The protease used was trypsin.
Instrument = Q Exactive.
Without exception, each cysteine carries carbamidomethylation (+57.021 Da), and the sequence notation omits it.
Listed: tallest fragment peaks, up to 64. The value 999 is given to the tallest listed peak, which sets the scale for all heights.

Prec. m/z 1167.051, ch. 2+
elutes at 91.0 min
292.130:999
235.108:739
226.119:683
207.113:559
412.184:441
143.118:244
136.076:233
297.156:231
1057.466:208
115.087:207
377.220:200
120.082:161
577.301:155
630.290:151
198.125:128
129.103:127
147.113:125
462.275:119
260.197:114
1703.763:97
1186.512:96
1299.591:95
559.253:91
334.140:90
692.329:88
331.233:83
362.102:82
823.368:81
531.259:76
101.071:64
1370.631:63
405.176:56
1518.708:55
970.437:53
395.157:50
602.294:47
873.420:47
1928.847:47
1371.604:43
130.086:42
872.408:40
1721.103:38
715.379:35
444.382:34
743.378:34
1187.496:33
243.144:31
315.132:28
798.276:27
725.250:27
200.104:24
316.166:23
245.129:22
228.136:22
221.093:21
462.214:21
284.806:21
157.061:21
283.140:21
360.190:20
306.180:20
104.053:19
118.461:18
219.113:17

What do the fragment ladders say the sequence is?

Charge 2+ and m/z 1167.051 put the neutral mass of the precursor at 2332.087 Da.

Here is the y series, read from the C-terminus and starting from water plus a proton (19.018):
y1 147.113: +128.095 = K
y2 260.197: +113.084 = L/I
y3 331.233: +71.036 = A
y4 462.275: +131.042 = M
y5 577.301: +115.026 = D
y6 692.329: +115.028 = D
y7 823.368: +131.039 = M
y8 970.437: +147.069 = F
y9 1057.466: +87.029 = S
y10 1186.512: +129.046 = E
y11 1299.591: +113.079 = L/I
y12 1370.631: +71.040 = A
y(n) 1703.763: +333.132 = a gap that may be F + W, or M(+15.99) + W (this step gives no order)
How far from the last y ion to MH+? 629.33 = unidentified residues

Stepping through the b ions from the N-terminus, beginning from a proton (1.007):
b2 235.108: +234.101 = a gap that may be A + Y, or F + S, or H + P (this step gives no order)
b3 292.130: +57.022 = G

From b 292.130, y 1703.763 and the neutral mass: 338.21 = unidentified residues

Partial sequence: [234.101 Da]G[338.21 Da][333.132 Da]ALESFMDDMALK. Leu and Ile weigh the same, so both are written L.

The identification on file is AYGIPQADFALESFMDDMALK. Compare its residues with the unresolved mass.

AY accounts for the 234.101 gap (calc. 234.100).
IPQ accounts for the 338.21 gap (calc. 338.195).
ADF accounts for the 333.132 gap (calc. 333.132).
Peptide mass: 2332.076 Da (calculated).

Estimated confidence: 99%
What each peak is: y1+ = 147.11 | y2+ = 260.20 | y3+ = 331.23 | y4+ = 462.28 | y5+ = 577.30 | y6+ = 692.33 | y7+ = 823.37 | y8+ = 970.44 | y9+ = 1057.47 | y10+ = 1186.51 | y11+ = 1299.59 | y12+ = 1370.63 | y15+ = 1703.76 | b2+ = 235.11 | b3+ = 292.13 | y1-H2O+ = 129.10 | y1-NH3+ = 130.09 | a2+ = 207.11 | internal PQ-CO = 198.13 | internal QA = 200.10 | internal FA = 219.11 | internal YG = 221.09 | internal PQ = 226.12 | internal PQA = 297.16 | internal QAD = 315.13 | internal MAL = 316.17 | internal ADF = 334.14 | internal MDD = 362.10 | internal ADFA = 405.18 | internal PQAD = 412.18 | internal PQADF = 559.25 | internal PQADFA = 630.29 | Q immonium = 101.07 | M immonium = 104.05 | F immonium = 120.08 | Y immonium = 136.08